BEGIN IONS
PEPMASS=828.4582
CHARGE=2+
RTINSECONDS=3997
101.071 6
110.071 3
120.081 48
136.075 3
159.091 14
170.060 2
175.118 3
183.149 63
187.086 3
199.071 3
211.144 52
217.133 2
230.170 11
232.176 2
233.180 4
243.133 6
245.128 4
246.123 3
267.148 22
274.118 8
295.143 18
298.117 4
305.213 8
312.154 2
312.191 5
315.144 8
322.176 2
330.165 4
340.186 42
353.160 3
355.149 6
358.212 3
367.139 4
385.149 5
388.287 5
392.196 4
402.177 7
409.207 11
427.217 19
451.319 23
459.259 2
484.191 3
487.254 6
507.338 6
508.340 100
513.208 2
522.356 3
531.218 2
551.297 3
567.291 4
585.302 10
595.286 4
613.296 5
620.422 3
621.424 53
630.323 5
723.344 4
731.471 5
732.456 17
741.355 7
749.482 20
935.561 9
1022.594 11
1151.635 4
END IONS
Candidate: FFPLESWQIGK[TMTpro]
ID confidence: 99%
Runners-up: none
Elemental formula: C75[13C]7H119N15[15N]2O19 | Calculated mass: 1654.9044 Da | Matched intensity: 83% | Cleavages seen: 9 of 10 | Measured neutral mass: 1654.902 Da | Residues the ladder does not order: none
Peak labels: 101.071 (Imm-Q); 120.081 (Imm-F); 159.091 (Imm-W); 183.149 (internal PL-CO); 211.144 (internal PL); 217.133 (internal FP-CO); 243.133 (internal LE); 245.128 (internal FP); 246.123 (internal SW-CO); 267.148 (a2+); 274.118 (internal SW); 295.143 (b2+); 305.213 (tag ion); 312.154 (internal LES-H2O); 315.144 (internal WQ); 322.176 (internal PLE-H2O); 330.165 (internal LES); 340.186 (internal PLE); 358.212 (internal FPL); 392.196 (b3+); 402.177 (internal SWQ); 427.217 (internal PLES); 451.319 (y1+); 487.254 (internal FPLE); 508.340 (y2+); 531.218 (internal ESWQ); 613.296 (internal PLESW); 621.424 (y3+); 731.471 (y4-H2O+); 732.456 (y4-NH3+); 741.355 (internal PLESWQ); 749.482 (y4+); 935.561 (y5+); 1022.594 (y6+); 1151.635 (y7+)

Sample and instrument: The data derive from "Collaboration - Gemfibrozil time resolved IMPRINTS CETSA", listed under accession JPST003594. Species: Homo sapiens. Sample details: strain: PC3; fraction: 18. Protease used: trypsin. How were the spectra acquired? On Q Exactive, using HCD.